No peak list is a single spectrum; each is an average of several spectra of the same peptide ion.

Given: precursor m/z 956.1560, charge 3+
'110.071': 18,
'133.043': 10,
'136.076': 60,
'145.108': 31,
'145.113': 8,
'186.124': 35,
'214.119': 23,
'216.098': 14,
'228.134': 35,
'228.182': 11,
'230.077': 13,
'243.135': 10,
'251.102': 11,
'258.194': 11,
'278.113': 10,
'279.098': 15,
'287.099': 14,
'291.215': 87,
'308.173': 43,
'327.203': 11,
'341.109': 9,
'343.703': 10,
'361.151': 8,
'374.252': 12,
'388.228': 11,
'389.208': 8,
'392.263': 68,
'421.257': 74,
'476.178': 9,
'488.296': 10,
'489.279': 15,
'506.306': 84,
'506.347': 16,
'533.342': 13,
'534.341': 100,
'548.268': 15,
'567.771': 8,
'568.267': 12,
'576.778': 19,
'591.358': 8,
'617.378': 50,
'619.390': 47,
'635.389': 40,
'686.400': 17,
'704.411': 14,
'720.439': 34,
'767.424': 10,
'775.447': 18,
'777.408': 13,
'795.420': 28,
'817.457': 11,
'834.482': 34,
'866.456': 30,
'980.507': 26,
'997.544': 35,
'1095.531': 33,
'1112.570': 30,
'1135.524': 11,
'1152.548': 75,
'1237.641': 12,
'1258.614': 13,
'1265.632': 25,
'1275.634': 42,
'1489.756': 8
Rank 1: [iTRAQ4plex]-YILTC[Carbamidomethyl]ANDGLINVYDYNTLNTK[iTRAQ4plex] (0.99)
PTMs: an iTRAQ 4-plex tag on the N-terminus, carbamidomethylation on C5 and an iTRAQ 4-plex tag on K22; Theoretical neutral mass: 2865.4462 Da; Backbone bonds with an ion: 19 of 21
Marked peaks:
y1 291.215
y2 392.263
y3 506.306
y4 619.390
y5 720.439
y6 834.482
y7 997.544
y8 1112.570
y9 1275.634
b1 308.173
b2 421.257
b3 534.341
b4 635.389
b5 795.420
b6 866.456
b7 980.507
b8 1095.531
b9 1152.548
b10 1265.632
y2-H2O 374.252
y3-H2O 488.296
y3-NH3 489.279
y6-NH3 817.457
y9-NH3 1258.614
b4-H2O 617.378
b5-H2O 777.408
b9-NH3 1135.524
a3 506.347
a5 767.424
a10 1237.641
int. NV-CO 186.124
int. NV 214.119
int. NT 216.098
int. IN 228.134
int. ND 230.077
int. YD-CO 251.102
int. YN 278.113
int. YD 279.098
int. NDG 287.099
int. INV 327.203
imm. C(cam) 133.043
imm. Y 136.076
whole tag 145.108

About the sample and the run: Material from Plasmodium falciparum was analysed. MS/MS fragmentation: HCD.